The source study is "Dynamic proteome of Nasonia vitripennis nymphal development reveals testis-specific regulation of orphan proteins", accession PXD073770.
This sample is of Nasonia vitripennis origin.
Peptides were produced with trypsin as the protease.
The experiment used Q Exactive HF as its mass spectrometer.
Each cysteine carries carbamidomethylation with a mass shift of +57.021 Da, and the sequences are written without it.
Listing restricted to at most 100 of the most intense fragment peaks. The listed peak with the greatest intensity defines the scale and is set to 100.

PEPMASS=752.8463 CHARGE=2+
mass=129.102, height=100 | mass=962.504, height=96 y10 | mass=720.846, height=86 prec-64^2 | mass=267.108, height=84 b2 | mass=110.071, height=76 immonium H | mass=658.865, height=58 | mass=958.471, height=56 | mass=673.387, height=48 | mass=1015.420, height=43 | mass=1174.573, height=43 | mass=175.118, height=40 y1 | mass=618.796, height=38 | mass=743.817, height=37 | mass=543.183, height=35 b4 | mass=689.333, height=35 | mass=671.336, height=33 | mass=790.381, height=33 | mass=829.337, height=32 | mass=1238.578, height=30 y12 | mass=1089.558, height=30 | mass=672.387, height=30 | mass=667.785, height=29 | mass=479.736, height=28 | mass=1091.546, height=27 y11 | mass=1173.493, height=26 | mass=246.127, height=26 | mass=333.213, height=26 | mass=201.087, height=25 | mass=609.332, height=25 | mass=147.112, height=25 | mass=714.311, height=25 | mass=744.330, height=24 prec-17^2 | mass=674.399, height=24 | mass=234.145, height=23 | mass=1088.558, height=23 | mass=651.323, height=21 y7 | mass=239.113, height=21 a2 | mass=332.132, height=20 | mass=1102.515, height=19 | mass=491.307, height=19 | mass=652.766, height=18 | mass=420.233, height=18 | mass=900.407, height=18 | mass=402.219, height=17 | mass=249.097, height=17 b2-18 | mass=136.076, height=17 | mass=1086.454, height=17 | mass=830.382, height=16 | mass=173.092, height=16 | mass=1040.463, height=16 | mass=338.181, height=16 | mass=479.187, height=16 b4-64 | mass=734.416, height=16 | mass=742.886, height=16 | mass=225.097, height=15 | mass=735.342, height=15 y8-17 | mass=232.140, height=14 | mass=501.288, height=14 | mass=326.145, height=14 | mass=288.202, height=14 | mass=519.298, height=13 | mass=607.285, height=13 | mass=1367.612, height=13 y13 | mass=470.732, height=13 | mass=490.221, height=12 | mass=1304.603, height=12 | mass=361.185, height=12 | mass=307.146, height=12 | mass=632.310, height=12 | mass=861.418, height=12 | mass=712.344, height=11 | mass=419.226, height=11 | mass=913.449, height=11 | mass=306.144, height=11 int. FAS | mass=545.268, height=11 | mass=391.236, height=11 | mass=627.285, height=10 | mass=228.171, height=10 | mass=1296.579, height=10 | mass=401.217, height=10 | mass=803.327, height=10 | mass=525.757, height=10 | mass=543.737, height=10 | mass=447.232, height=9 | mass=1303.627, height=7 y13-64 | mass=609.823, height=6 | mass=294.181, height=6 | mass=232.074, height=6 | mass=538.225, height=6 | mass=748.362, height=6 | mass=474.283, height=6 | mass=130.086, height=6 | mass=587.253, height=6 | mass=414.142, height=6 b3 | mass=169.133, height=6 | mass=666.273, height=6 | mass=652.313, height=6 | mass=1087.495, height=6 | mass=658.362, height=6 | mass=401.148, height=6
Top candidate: HEM[Oxidation]EPITGGGFASR
Conf.: 0.90
Close rivals: none found
Elemental formula: C63H97N19O22S
Share of listed intensity explained: 28%
Precursor neutral mass: 1503.678 Da
Order taken from the database: P5-T7, G8-S13
Likely co-fragmented peptide: EAMSAWDSHEEGR [z=2] - b2 201.087, y2 232.140, y3 361.185, y4 490.221, y5 627.285, y6 714.311, y7 829.337, y8 1015.420, y9 1086.454, y10 1173.493